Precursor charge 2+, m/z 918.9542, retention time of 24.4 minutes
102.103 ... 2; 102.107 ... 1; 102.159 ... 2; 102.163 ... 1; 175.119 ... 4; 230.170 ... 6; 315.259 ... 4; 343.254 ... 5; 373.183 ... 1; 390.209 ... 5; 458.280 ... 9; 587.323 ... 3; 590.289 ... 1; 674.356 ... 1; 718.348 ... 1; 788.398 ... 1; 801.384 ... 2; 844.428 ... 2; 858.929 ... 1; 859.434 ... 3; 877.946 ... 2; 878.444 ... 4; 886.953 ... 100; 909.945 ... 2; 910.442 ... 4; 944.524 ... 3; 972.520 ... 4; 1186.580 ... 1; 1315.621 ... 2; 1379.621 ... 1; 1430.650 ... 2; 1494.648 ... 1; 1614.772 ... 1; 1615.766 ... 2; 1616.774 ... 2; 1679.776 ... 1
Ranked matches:
1) (tmt)-IDESNAIM(ox)QAESQR - 99%
Calculated mass: 1835.8886 Da | Share of listed intensity explained: 89% | Cleavages seen: 11 of 13 | Species: Oceanidesulfovibrio marinus | Measured neutral mass: 1835.894 Da | Order not shown by the fragments: A10-E11, S12-Q13
Fragment assignments:
y1	175.119
intact tag	230.170
a1	315.259
b1	343.254
y3-NH3	373.183
y3	390.209
b2	458.280
b3	587.323
y5	590.289
b4	674.356
y6	718.348
b5	788.398
y7-CH4SO	801.384
b6	859.434
parent-CH4SO 2+	886.953
parent-H2O 2+	909.945
parent-NH3 2+	910.442
a7	944.524
b7	972.520
y11-CH4SO	1186.580
y12-CH4SO	1315.621
y12	1379.621
y13-CH4SO	1430.650
y13	1494.648

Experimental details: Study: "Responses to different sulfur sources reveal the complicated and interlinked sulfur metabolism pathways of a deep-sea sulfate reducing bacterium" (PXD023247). This sample is of Oceanidesulfovibrio marinus origin. Experimental condition: run type: fraction series; strain: CS1; material: cells. Proteolytic enzyme: trypsin. How were the spectra acquired? On Q Exactive Plus, using HCD.